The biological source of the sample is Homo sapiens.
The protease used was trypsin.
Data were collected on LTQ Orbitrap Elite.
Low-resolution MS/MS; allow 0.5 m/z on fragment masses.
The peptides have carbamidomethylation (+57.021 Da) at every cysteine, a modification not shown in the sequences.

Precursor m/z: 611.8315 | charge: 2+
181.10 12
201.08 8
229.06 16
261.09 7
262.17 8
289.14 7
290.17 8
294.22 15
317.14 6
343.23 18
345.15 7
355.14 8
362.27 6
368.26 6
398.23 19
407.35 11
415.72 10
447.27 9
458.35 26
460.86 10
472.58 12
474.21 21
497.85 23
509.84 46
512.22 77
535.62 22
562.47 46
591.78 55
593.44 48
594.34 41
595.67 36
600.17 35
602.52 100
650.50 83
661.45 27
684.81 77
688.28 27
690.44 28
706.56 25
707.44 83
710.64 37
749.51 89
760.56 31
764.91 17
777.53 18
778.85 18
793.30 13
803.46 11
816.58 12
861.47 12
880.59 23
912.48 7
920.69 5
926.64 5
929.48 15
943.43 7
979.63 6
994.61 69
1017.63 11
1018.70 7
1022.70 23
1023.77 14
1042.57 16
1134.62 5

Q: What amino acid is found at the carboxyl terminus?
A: R, that is, arginine.

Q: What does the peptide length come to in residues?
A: The peptide has 10 residues.

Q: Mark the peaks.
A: [(181.10, "y1"), (294.22, "y2"), (407.35, "y3"), (650.50, "y5"), (749.51, "y6"), (880.59, "y7"), (994.61, "y8"), (497.85, "y8^2+"), (562.47, "y9^2+"), (229.06, "b2"), (343.23, "b3"), (474.21, "b4"), (688.28, "b6"), (929.48, "b8"), (1042.57, "b9"), (912.48, "b8-NH3"), (201.08, "a2"), (602.52, "p-H2O^2+")]

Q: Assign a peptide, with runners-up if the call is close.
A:
- VENMVDQLLR[Label:13C(6)] 99%

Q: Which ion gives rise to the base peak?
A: m/z 602.52 is p-H2O^2+: the whole peptide after loss of water.

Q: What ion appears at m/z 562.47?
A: The ion at m/z 562.47 is y9^2+, corresponding to the last 9 residues (ENMVDQLLR), charge 2+.

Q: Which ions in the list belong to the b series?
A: b2, b3, b4, b6, b8 and b9.

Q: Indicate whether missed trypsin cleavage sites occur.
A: The peptide contains none.